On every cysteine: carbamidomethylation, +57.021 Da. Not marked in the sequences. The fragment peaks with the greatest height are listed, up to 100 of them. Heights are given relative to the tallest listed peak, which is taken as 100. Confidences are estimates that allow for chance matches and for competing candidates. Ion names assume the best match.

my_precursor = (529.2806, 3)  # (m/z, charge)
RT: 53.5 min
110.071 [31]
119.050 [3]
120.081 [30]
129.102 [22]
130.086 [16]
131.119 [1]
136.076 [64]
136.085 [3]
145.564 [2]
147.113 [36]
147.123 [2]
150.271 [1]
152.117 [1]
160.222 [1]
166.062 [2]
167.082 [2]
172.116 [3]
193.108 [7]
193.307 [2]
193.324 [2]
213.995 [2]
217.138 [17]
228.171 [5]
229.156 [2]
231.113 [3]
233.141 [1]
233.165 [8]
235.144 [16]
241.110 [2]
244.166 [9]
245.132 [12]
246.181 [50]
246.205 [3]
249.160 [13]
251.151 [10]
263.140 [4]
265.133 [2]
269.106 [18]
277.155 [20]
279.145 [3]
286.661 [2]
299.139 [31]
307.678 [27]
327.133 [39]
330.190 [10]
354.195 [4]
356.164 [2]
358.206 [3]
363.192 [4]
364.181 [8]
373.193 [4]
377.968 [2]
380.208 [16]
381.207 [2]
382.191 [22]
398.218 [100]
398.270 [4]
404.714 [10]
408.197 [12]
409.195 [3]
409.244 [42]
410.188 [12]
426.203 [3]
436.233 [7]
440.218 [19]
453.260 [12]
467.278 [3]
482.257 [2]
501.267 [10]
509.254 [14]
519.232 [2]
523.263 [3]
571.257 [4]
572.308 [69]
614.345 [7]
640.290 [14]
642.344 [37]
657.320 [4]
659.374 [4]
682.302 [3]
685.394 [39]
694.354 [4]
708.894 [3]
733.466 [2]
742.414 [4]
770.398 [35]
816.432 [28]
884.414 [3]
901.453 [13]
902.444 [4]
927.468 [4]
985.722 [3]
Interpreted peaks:
147.113  y1 +K
246.181  y2 +V
409.244  y3 +Y
572.308  y4 +Y
286.661  y4(2+)
685.394  y5 +L
816.432  y6 +M
398.218  b3 +FIH
265.133  b4(2+) +M
642.344  b5 +I
770.398  b6 +Q
129.102  y1-H2O
130.086  y1-NH3
228.171  y2-H2O
229.156  y2-NH3
927.468  y7-NH3
380.208  b3-H2O
884.414  b7-NH3
233.165  a2
614.345  a5
217.138  int(MI-CO)
235.144  int(YV-CO)
241.110  int(HM-CO)
245.132  int(MI)
249.160  int(LY-CO)
251.151  int(IH)
263.140  int(YV)
269.106  int(HM)
277.155  int(LY)
299.139  int(YY-CO)
327.133  int(YY)
373.193  int(MIQ)
382.191  int(IHM)
408.197  int(MLY)
426.203  int(YYV)
440.218  int(LYY)
571.257  int(MLYY)
110.071  imm H
120.081  imm F
136.076  imm Y
Call: FIHMIQMLYYVK (firm, 99%)
Monoisotopic mass: 1584.8197 Da
Precursor mass error: +0.2 ppm
Protein's organism: Homo sapiens
Stretches of unproven order: F1-H3

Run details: Organism: Homo sapiens. Fragmentation mode: HCD.